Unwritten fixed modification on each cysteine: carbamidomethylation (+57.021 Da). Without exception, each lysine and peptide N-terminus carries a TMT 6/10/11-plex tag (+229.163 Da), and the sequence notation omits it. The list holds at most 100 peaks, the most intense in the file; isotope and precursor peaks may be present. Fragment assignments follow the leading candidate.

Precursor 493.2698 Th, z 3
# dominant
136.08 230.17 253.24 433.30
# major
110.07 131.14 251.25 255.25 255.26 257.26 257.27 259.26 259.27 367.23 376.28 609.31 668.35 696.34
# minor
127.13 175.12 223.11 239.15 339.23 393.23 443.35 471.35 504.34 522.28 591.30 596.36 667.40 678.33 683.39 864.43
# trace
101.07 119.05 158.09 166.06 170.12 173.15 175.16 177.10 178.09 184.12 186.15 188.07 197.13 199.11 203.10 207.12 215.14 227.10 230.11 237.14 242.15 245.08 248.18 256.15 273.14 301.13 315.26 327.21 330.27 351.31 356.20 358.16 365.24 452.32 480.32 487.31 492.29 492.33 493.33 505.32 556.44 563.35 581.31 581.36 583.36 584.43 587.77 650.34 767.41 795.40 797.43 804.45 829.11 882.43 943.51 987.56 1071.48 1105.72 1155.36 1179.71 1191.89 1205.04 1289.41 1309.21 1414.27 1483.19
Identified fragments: 376.28 y1 +K | 433.30 y2 +G | 596.36 y3 +Y | 683.39 y4 +S | 393.23 b1 +Y | 522.28 b2 +E | 609.31 b3 +S | 696.34 b4 +S | 795.40 b5 +V | 882.43 b6 +S | 591.30 b3-18 | 678.33 b4-18 | 864.43 b6-18 | 365.24 a1 | 581.31 a3 | 668.35 a4 | 767.41 a5 | 136.08 Y immonium | 230.17 intact tag | 127.13 tag reporter | 131.14 tag reporter
Top candidate: YESSVSYGK
Certainty: 99%
Not ruled out: -
Formula: C61[13C]8H106N12[15N]2O21 | Monoisotopic mass: 1476.7866 Da | Protein: Uncharacterized protein (MGAL_10B092382B, A0A8B6HP92) | Protein positions: 824-832 | Taxon: Mytilus galloprovincialis | Order not fixed by the main ion series: none

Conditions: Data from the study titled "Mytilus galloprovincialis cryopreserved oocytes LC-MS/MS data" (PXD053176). The sample material stems from Mytilus galloprovincialis. Protein extraction, acetone precipitation, TCEP reduction, iodoacetamide alkylation, trypsin digestion, TMT10plex labelling, multiplexing and pre-fractionation into 8 fractions; LC-ESI-MS/MS on an LTQ Orbitrap Elite. Digestion enzyme: trypsin. Instrument = LTQ Orbitrap Elite.